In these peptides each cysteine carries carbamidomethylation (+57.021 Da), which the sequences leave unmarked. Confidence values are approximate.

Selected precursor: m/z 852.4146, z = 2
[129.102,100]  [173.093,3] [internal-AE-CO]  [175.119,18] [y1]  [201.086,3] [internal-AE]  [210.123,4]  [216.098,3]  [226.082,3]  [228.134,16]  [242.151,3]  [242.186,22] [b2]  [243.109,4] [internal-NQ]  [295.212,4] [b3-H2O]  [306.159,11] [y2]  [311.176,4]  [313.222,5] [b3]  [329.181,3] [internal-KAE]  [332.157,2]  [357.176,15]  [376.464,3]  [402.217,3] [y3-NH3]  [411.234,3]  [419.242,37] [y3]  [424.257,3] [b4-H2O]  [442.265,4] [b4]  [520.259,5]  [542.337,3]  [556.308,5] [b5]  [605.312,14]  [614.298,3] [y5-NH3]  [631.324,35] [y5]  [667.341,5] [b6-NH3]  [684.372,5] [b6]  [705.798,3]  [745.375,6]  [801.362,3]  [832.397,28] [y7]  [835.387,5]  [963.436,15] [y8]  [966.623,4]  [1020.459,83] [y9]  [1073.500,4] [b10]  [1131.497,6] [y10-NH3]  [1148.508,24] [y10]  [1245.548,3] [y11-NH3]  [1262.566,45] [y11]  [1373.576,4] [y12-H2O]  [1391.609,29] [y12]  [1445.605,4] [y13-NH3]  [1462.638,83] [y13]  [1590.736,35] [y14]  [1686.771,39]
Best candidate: IKAENQGMSNPDIMR 0.99
Molecular formula: C69H118N22O24S2
Precursor mass error: +0.9 ppm
Backbone bonds with an ion: 12 of 14
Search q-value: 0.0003
Protein: HMG box domain-containing protein (NEMVEDRAFT_v1g88472, A7RP25)
Organism: Nematostella vectensis

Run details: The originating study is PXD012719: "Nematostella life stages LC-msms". The sample originates from Nematostella vectensis. Enzyme used for proteolysis: trypsin. Run on Q Exactive. Where isotope peaks gave a fragment's charge, it was converted to its singly charged m/z.